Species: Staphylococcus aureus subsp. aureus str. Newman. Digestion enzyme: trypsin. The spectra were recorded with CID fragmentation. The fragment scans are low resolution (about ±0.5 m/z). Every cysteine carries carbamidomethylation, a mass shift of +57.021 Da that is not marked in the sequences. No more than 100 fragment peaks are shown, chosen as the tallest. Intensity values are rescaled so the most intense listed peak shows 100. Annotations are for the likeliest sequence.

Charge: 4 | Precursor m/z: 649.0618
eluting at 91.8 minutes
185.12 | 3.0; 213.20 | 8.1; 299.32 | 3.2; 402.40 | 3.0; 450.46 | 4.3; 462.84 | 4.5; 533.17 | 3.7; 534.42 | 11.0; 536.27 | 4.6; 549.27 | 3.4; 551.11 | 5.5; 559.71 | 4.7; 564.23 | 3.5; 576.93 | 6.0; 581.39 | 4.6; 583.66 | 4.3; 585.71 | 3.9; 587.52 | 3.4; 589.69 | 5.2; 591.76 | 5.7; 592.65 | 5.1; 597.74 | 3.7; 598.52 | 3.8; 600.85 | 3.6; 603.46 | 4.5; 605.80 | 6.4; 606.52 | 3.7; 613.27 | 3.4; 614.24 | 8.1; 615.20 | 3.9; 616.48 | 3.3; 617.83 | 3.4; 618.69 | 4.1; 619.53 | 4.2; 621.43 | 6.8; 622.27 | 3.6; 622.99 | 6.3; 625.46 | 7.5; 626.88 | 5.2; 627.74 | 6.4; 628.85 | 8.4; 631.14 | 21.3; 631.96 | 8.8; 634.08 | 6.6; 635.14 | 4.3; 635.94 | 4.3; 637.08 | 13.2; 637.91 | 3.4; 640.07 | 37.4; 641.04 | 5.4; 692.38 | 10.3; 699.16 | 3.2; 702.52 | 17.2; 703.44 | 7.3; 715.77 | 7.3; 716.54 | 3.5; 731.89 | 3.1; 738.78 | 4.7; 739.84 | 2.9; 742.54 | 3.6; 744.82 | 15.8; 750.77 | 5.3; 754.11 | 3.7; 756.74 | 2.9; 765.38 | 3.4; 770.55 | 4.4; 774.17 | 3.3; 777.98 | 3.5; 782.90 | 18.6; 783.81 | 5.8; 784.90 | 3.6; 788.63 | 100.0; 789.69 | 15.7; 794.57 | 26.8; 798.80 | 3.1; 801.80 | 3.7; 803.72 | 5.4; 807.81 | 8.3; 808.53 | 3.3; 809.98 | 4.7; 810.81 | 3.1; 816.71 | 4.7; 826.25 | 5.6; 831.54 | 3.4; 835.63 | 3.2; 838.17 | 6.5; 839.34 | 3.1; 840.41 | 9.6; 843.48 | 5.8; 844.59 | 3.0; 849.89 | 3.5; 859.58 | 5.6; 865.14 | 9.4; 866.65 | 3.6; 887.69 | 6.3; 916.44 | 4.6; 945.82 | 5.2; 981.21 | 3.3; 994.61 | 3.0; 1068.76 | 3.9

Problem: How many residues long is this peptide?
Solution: The peptide has 23 residues.

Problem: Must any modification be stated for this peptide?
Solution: Affirmative: oxidation on M3.

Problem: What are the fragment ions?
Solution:
b2+	213.20
y5+	587.52
y6+ or b7+	702.52
y21+++	794.57

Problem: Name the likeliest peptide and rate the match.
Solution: VLM(ox)SALANAEHNYDMNTDELVVK, probability 0.98